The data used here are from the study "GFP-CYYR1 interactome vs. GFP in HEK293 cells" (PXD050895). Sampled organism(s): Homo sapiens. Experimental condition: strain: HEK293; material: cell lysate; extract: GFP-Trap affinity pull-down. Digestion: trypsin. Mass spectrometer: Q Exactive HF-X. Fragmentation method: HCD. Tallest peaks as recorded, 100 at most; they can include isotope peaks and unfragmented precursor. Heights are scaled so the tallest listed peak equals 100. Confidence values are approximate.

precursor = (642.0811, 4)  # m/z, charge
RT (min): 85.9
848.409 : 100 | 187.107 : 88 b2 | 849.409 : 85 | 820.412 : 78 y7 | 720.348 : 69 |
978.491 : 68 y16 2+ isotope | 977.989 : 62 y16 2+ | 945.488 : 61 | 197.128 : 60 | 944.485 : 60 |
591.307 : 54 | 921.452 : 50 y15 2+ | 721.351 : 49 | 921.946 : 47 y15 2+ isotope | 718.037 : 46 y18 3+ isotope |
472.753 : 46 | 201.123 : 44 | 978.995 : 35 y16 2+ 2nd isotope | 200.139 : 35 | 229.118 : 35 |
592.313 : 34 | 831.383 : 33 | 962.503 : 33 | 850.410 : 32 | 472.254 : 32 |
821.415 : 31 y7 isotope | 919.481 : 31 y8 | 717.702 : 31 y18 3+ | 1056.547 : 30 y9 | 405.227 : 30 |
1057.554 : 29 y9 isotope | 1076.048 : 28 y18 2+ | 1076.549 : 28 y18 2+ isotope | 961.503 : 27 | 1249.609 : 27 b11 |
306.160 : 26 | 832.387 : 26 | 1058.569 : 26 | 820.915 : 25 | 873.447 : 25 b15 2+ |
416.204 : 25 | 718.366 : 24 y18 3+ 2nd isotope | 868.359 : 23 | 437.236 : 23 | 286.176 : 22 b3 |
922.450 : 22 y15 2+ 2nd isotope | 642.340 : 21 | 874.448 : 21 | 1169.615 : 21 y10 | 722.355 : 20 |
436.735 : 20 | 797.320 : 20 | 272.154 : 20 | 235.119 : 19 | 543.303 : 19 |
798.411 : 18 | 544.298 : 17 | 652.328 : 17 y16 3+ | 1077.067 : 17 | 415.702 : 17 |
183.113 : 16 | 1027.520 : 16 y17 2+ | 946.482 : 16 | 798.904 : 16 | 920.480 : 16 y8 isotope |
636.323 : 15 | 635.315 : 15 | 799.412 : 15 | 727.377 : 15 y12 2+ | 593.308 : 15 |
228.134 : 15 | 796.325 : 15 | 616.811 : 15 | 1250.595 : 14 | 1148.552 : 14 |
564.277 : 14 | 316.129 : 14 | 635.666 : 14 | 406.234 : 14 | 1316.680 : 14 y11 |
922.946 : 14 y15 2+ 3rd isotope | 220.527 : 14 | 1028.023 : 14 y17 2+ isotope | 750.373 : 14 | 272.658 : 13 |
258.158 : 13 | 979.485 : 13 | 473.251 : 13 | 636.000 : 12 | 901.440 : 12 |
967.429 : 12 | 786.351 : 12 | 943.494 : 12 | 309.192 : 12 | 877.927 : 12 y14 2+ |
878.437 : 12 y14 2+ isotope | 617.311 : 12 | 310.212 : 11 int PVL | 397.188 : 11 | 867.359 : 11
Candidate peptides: {"SVVEPVLSDWHFLHVGTMAWVR": "99%"}
Calculated monoisotopic mass: 2564.2998 Da; Mass error: -1.8 ppm; Bonds covered: 13 of 21; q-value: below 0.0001; Measured neutral mass: 2564.295 Da; Order not shown by the fragments: S1-V2, D9-W10, G16-R22